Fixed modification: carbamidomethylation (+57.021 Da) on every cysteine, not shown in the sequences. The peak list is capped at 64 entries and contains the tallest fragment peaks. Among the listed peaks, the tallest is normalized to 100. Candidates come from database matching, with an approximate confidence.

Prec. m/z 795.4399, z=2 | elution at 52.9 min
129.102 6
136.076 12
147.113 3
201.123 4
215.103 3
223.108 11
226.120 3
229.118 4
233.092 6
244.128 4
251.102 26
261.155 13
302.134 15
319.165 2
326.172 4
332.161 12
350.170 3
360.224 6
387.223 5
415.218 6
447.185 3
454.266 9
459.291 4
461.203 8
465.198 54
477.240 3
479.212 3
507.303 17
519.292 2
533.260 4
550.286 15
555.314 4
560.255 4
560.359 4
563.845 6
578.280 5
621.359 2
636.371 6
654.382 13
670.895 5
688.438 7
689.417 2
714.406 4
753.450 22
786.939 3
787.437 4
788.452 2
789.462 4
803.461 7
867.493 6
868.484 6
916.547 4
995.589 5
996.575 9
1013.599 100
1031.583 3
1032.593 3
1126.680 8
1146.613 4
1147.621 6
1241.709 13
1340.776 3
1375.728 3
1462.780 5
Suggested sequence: TIQGHGLLGPPKSER - 0.60 / GLQRRATPHPSELK - 0.05
Precursor neutral mass: 1588.865 Da
Explained peaks, assuming the first: {"y9": 996.575, "b3-NH3": 326.172, "prec-NH3++ iso1": 787.437, "prec-NH3++": 786.939, "y13": 1375.728, "y4": 519.292}
Likely co-fragmented peptide: YSVDIPLDKTVVNK/2 at m/z 795.94, with y1 147.113, b2 251.102, y2 261.155, b3 350.170, y3 360.224, y4 459.291, b4 465.198, b5 578.280, y6 688.438, y7 803.461, y8 916.547, y9 1013.599, y10 1126.680, y11 1241.709, y12 1340.776

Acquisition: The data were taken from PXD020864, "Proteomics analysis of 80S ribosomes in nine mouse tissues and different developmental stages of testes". Sampled organism(s): Mus musculus. Proteins were subjected to digestion with trypsin. Spectra from Orbitrap Fusion Lumos, fragmentation method HCD.